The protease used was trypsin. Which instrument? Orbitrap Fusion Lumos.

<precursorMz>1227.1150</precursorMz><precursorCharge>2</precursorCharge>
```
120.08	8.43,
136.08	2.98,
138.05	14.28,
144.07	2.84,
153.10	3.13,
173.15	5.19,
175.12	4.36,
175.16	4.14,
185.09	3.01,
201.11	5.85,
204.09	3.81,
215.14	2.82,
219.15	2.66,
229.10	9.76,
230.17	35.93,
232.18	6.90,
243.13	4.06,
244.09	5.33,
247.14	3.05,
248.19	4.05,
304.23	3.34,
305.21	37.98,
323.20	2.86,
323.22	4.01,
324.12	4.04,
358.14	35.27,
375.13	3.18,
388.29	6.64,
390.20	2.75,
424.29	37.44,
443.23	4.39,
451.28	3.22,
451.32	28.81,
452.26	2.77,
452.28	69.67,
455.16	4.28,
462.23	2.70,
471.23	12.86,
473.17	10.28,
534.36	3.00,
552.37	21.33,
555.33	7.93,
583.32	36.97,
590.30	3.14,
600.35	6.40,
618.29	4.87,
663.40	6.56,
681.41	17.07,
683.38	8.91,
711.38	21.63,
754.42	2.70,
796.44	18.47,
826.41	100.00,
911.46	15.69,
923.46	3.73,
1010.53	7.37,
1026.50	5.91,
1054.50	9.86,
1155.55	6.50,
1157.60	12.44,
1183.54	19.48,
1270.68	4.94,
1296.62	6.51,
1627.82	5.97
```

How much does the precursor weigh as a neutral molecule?
That works out to 2452.215 Da: (m/z − 1.00728) × 2.

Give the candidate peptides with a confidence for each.
(tmtpro)-FMQDPMEIFVDDETK(tmtpro)
Certainty: 99%

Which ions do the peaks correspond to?
120.08  imm. F
201.11  int(PM-CO)
215.14  int(EI-CO)
219.15  int(FV-CO)
229.10  int(PM)
243.13  int(EI)
244.09  int(QD)
247.14  int(FV)
305.21  tag ion
358.14  int(PME)
375.13  int(MQD)
390.20  int(EIF)
424.29  a1+
451.32  y1+
452.28  b1+
471.23  int(PMEI)
473.17  int(DPME)
534.36  y2-H2O+
552.37  y2+
555.33  a2+
583.32  b2+
618.29  int(PMEIF)
663.40  y3-H2O+
681.41  y3+
683.38  a3+
711.38  b3+
796.44  y4+
826.41  b4+
911.46  y5+
923.46  b5+
1010.53  y6+
1026.50  a6+
1054.50  b6+
1155.55  a7+
1157.60  y7+
1183.54  b7+
1270.68  y8+
1296.62  b8+
1627.82  y11+